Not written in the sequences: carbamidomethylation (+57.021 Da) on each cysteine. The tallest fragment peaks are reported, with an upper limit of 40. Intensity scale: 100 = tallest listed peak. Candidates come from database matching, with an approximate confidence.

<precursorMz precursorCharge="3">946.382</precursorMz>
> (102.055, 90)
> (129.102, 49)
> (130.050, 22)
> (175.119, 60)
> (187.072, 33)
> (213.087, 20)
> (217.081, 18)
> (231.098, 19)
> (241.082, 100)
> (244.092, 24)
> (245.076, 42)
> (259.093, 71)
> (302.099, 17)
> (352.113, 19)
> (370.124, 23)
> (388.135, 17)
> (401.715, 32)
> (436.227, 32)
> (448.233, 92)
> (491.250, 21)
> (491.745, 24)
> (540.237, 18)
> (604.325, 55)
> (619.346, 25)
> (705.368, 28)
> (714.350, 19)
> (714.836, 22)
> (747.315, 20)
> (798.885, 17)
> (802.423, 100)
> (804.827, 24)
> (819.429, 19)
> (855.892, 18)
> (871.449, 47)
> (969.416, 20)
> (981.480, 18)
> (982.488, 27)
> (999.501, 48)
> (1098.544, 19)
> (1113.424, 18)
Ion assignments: 175.119 -> y1 | 448.233 -> y3 | 604.325 -> y5 | 705.368 -> y6 | 802.423 -> y7 | 401.715 -> y7++ | 969.416 -> y8 | 871.449 -> y8-H3PO4 | 436.227 -> y8-H3PO4++ | 999.501 -> y9-H3PO4 | 540.237 -> y9-H2O++ | 302.099 -> int(DGE) | 102.055 -> imm E
Match: MGSDGESDQASGTSSDEVQS[+79.9663]PTGVCLR
Probability: 90%
Formula: C106H174N33O52PS2; Theoretical neutral mass: 2836.1165 Da; Matched intensity: 46%; Cleavages seen: 6 of 26; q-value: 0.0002; Order taken from the database: M1-Q19, G23-V24, C25-L26

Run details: The analysed material came from Homo sapiens. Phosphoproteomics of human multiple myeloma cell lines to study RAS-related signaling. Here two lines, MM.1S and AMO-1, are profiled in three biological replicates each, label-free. Sample details: health: multiple myeloma; strain: AMO-1; extract: phosphopeptide enrichment (Fe3+-IMAC). Proteins were cut into peptides with trypsin. Mass spectrometer Q Exactive Plus, fragmentation HCD.